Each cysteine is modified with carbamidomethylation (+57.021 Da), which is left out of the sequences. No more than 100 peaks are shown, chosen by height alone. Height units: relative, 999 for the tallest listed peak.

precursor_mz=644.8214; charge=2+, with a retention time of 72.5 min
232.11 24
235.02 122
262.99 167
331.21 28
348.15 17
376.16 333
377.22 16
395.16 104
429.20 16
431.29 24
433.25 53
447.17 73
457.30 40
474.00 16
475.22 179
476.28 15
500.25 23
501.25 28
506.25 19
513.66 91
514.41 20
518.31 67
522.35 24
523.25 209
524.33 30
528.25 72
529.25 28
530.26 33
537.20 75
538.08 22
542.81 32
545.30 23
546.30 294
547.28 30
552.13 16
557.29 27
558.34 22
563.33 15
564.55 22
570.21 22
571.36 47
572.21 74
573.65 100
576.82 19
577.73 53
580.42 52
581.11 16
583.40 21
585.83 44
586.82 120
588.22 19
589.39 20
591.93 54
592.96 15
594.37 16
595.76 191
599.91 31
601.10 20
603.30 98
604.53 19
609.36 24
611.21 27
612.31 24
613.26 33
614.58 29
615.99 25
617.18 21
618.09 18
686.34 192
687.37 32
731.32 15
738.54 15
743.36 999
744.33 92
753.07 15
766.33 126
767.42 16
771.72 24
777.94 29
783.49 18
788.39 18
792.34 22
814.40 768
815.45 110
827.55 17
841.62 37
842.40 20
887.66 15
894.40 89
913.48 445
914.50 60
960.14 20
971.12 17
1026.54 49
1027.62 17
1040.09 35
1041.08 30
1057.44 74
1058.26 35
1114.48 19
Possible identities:
1) DFIVAGYQYGR (almost certain)
Theoretical neutral mass: 1287.6248 Da
Mass error: +2.7 ppm
Cleavages seen: 8 of 10
Protein match: Translation initiation factor IF-2 (infB, Q5ZZV6)
Taxon: Mesomycoplasma hyopneumoniae
Residues whose order the peaks leave open: D1-F2, G10-R11
Fragment matches:
232.11: y2
235.02: a2
262.99: b2
376.16: b3
395.16: y3
447.17: a4
475.22: b4
476.28: b4 iso1
513.66: y9++
518.31: a5
523.25: y4
524.33: y4 iso1
528.25: b5-H2O
529.25: b5-H2O iso1
546.30: b5
547.28: b5 iso1
603.30: b6
686.34: y5
687.37: y5 iso1
743.36: y6
744.33: y6 iso1
766.33: b7
767.42: b7 iso1
814.40: y7
815.45: y7 iso1
894.40: b8
913.48: y8
914.50: y8 iso1
1026.54: y9
1027.62: y9 iso1
1057.44: b9
1058.26: b9 iso1

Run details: Species in the dataset: Mesomycoplasma hyopneumoniae 232 and Mycoplasma feriruminatoris. Washed cell pellets lysed in urea or SDS (FASP) buffer, reduced, alkylated, digested with Lys-C then trypsin, C18 desalted; nanoLC C18 120 min gradient on LTQ-Orbitrap Velos Pro, positive DDA top-20 CID. Conditions of this sample: strain: 232; material: cells; medium: Hayflick medium without glucose with 0.5% sodium pyruvate; time: 48 h growth. Digestion enzyme: trypsin. The instrument was LTQ Orbitrap Velos, and the fragmentation method was CID. MS2 resolution: low (0.5 m/z tolerance).